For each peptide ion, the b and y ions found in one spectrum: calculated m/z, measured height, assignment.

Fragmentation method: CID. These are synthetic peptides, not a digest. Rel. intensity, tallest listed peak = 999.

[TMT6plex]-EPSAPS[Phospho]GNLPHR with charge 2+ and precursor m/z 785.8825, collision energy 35
359.213 999 b1
409.231 509 y3
456.266 30 b2
479.219 10 y8²⁺
514.737 30 y9²⁺
522.315 300 y4
543.298 130 b3
558.253 70 y10²⁺
606.780 60 y11²⁺
614.335 839 b4
636.358 30 y5
693.379 819 y6
698.827 50 b11²⁺
711.387 20 b5
860.377 340 y7
878.386 40 b6
957.430 250 y8
1028.467 40 y9
1049.450 160 b8
1115.499 679 y10
1162.534 360 b9
1212.552 420 y11
1396.646 80 b11

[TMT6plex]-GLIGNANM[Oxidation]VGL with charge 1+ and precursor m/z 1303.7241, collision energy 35
400.276 100 b2
513.360 300 b3
570.381 110 b4
684.424 360 b5
755.461 410 b6
791.372 40 y8
869.504 569 b7
904.456 50 y9
1016.540 539 b8
1017.540 50 y10
1115.608 999 b9
1172.630 380 b10

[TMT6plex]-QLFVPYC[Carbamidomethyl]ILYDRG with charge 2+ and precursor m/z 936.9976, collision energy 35
358.229 260 b1
471.313 290 b2
510.231 20 y4
618.381 619 b3
623.315 30 y5
717.450 579 b4
736.399 30 y6
758.387 10 y12²⁺
814.502 30 b5
896.429 40 y7
899.482 110 b12²⁺
977.566 40 b6
1059.493 30 y8
1137.596 40 b7
1156.546 999 y9
1250.681 50 b8
1255.614 270 y10
1363.765 40 b9
1402.682 240 y11
1515.766 200 y12
1641.855 80 b11

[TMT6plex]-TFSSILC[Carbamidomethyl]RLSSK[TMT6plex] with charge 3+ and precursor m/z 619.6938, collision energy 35
331.218 190 b1
332.216 24 y4²⁺
376.276 309 y1
410.266 95 y5²⁺
463.308 404 y2
478.286 119 b2
490.281 95 y6²⁺
546.823 71 y7²⁺
550.340 880 y3
565.318 95 b3
597.829 404 b8²⁺
603.366 166 y8²⁺
646.882 166 y9²⁺
652.350 285 b4
654.371 95 b9²⁺
663.424 714 y4
690.398 380 y10²⁺
697.887 48 b10²⁺
741.403 119 b11²⁺
763.932 999 y11²⁺
765.434 547 b5
819.525 24 y5
878.518 476 b6
1038.549 71 b7

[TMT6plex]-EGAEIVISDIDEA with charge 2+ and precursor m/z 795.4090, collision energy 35
334.124 34 y3
359.213 17 b1
416.234 17 b2
447.209 17 y4
487.271 17 b3
562.235 69 y5
616.314 69 b4
649.268 431 y6
729.398 379 b5
762.352 706 y7
828.466 517 b6
861.420 172 y8
941.551 999 b7
974.504 52 y9
1028.583 327 b8
1103.547 34 y10
1143.609 172 b9
1174.584 17 y11
1256.694 207 b10
1371.720 86 b11

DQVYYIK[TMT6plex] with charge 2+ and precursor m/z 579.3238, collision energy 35
244.093 160 b2
343.161 250 b3
376.276 999 y1
457.781 60 y5²⁺
489.360 400 y2
506.225 260 b4
521.810 50 y6²⁺
652.423 539 y3
669.288 270 b5
782.372 340 b6
815.486 490 y4
914.555 120 y5

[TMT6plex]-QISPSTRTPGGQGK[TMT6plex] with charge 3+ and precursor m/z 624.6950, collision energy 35
188.642 12 y1²⁺
358.229 599 b1
376.276 100 y1
386.729 275 y6²⁺
433.297 275 y2
437.253 62 y7²⁺
471.313 362 b2
500.293 300 b7²⁺
515.304 87 y8²⁺
550.817 200 b8²⁺
558.345 462 b3
561.356 75 y3
565.828 75 y9²⁺
618.377 75 y4
627.854 37 b10²⁺
656.365 37 b11²⁺
657.870 375 y11²⁺
675.399 225 y5
701.386 637 y12²⁺
720.394 75 b12²⁺
742.430 125 b5
748.905 212 b13²⁺
757.928 999 y13²⁺
772.451 837 y6
843.477 137 b6
873.499 262 y7
999.578 25 b7
1100.626 12 b8
1314.733 25 y11

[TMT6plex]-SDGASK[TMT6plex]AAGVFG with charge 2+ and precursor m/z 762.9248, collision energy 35
317.202 40 b1
432.229 350 b2
489.251 50 b3
502.792 150 b6²⁺
538.311 250 b7²⁺
560.288 100 b4
573.830 360 b8²⁺
602.340 999 b9²⁺
647.320 30 b5
651.875 729 b10²⁺
725.409 709 b11²⁺
878.530 30 y7
965.562 60 y8
1004.578 20 b6
1036.599 10 y9
1075.615 30 b7
1093.620 270 y10
1146.652 30 b8
1203.673 10 b9
1208.647 30 y11

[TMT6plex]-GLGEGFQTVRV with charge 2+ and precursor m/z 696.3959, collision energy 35
274.187 20 y2
287.192 70 b1
373.256 30 y3
400.276 90 b2
457.297 60 b3
474.303 40 y4
496.762 20 y9²⁺
553.304 30 y10²⁺
586.340 280 b4
602.362 50 y5
637.856 999 b10²⁺
643.361 130 b5
749.430 20 y6
790.430 150 b6
806.452 300 y7
918.488 140 b7
935.495 40 y8
992.516 150 y9
1019.536 90 b8
1105.600 40 y10
1118.604 90 b9

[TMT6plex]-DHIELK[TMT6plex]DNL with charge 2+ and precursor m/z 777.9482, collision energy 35
345.197 200 b1
482.256 100 b2
595.340 90 b3
597.866 110 b6²⁺
605.853 30 y8²⁺
655.379 999 b7²⁺
712.401 350 b8²⁺
718.430 90 y4
724.383 150 b4
831.514 130 y5
837.467 60 b5
960.556 160 y6
1073.640 80 y7
1210.699 200 y8

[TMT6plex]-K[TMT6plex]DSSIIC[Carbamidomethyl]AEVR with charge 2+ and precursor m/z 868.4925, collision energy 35
274.187 166 y2
374.195 17 y6²⁺
474.267 50 y4
495.305 133 b5²⁺
551.847 166 b6²⁺
587.428 183 b1
631.863 166 b7²⁺
667.381 333 b8²⁺
702.455 999 b2
731.902 216 b9²⁺
747.382 17 y6
781.437 300 b10²⁺
789.487 366 b3
876.519 166 b4
947.498 33 y8
989.603 100 b5
1034.530 966 y9
1102.687 117 b6
1149.557 233 y10
1262.718 100 b7
1333.755 50 b8
1462.798 533 b9
1561.866 350 b10